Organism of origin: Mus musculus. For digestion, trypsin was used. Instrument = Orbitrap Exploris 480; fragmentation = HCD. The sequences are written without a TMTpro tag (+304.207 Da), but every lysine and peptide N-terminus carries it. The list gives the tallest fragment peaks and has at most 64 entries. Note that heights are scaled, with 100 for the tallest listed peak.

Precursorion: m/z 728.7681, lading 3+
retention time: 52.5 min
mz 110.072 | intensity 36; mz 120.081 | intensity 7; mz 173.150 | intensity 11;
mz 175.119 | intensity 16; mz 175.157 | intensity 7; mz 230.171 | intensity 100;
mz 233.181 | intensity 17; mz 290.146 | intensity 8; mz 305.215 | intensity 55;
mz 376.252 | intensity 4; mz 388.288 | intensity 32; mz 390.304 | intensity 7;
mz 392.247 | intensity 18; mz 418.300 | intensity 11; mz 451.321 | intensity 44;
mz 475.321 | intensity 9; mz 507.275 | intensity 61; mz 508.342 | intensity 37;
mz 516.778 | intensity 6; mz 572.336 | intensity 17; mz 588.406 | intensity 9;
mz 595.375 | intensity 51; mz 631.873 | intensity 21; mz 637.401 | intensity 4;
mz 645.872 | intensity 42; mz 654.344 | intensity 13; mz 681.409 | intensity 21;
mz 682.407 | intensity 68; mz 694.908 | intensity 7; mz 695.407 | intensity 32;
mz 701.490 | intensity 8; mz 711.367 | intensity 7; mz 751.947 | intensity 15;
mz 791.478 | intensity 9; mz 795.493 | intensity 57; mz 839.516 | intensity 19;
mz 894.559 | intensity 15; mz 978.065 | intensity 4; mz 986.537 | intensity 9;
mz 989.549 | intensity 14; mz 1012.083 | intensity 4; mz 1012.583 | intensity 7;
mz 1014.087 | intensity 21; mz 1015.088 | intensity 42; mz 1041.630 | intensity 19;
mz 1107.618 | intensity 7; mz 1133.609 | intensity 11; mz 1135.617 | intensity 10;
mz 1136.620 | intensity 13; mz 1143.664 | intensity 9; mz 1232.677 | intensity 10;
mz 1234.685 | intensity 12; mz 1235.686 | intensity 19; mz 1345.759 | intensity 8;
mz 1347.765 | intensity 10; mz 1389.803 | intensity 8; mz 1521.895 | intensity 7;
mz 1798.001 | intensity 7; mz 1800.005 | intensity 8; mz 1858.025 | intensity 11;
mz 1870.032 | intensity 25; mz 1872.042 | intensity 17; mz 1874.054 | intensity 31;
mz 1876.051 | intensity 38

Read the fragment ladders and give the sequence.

Precursor at m/z 728.7681 and 3+, hence neutral mass 2183.282 Da.

y ladder from the C-terminus, baseline water + proton = 19.018:
y1 451.321: +432.303 = K(+304.21)
y2 508.342: +57.021 = G
y3 595.375: +87.033 = S
y4 682.407: +87.032 = S
y5 795.493: +113.086 = L/I
y6 894.559: +99.066 = V
y7 1041.630: +147.071 = F
Step from the last y ion to MH+: 1142.66 = a gap, not read here

Series: b; read from: N-terminus; start: a proton (1.007):
b1 392.247: +391.240 = S with the terminal +304.21
b2 507.275: +115.028 = D
b3 654.344: +147.069 = F
b4 711.367: +57.023 = G
b5 1143.664: +432.297 = K(+304.21)
b7 1389.803: +246.139 = possibly F + V

The sequence assigned to this spectrum is SDFGKFVLSSGK, and its computed mass is 2183.277 Da. These steps cannot tell L from I.

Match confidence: 0.99
Fragment matches:
m/z 682.41: y(4)
m/z 507.28: b(2)
m/z 795.49: y(5)
m/z 305.22: intact tag
m/z 595.38: y(3)
m/z 451.32: y(1)
m/z 645.87: b(6)(2+)
m/z 508.34: y(2)
m/z 695.41: b(7)(2+)
m/z 1041.63: y(7)
m/z 839.52: y(10)(2+)
m/z 392.25: b(1)
m/z 572.34: b(5)(2+)
m/z 894.56: y(6)
m/z 751.95: b(8)(2+)
m/z 654.34: b(3)
m/z 1143.66: b(5)
m/z 1389.80: b(7)
m/z 120.08: immonium F
m/z 711.37: b(4)
m/z 637.40: internal FGK